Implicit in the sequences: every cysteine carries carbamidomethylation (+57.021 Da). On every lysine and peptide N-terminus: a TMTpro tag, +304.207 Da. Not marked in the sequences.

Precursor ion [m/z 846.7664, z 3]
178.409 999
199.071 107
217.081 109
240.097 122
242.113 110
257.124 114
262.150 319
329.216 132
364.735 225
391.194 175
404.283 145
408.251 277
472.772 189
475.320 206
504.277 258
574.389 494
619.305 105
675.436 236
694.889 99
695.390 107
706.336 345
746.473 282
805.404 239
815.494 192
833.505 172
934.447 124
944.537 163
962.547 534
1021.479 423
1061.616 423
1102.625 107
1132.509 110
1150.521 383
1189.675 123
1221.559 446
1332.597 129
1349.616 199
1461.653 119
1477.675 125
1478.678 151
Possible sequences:
* VAVTASEVQQAESEVSDIESR - 99%
Mods: only the fixed ones; Formula: C99[13C]7H177N27[15N]2O42; Theoretical neutral mass: 2537.2781 Da; Explained intensity: 73%; Cleavages seen: 19 of 20; Source protein: Melanophilin (MLPH, Q9BV36); Protein's organism: Homo sapiens
Fragment annotation: 199.071 is int(SE-H2O) | 217.081 is int(SE) | 257.124 is int(QQ) | 262.150 is y2 | 391.194 is y3 | 404.283 is b1 | 475.320 is b2 | 504.277 is y4 | 574.389 is b3 | 619.305 is y5 | 675.436 is b4 | 706.336 is y6 | 746.473 is b5 | 805.404 is y7 | 815.494 is b6-H2O | 833.505 is b6 | 934.447 is y8 | 944.537 is b7-H2O | 962.547 is b7 | 1021.479 is y9 | 1061.616 is b8 | 1132.509 is y10-H2O | 1150.521 is y10 | 1189.675 is b9 | 1221.559 is y11 | 1332.597 is y12-NH3 | 1349.616 is y12 | 1477.675 is y13 | 1478.678 is y13 isotope

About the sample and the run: The biological material was derived from Homo sapiens. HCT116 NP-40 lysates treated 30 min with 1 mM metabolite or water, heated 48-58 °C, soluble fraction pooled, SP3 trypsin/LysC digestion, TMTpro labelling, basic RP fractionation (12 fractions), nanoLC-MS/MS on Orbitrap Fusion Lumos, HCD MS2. Sample details: strain: HCT116; material: cell lysate; extract: soluble fraction after 48-58 °C heat gradient; multiplexed treatments: water control, O-acetyl-ADP-ribose, ADP-ribose, nicotinamide, NAD, AMP (1 mM each). Digestion was done with trypsin. Spectra from Orbitrap Fusion Lumos, fragmentation method HCD.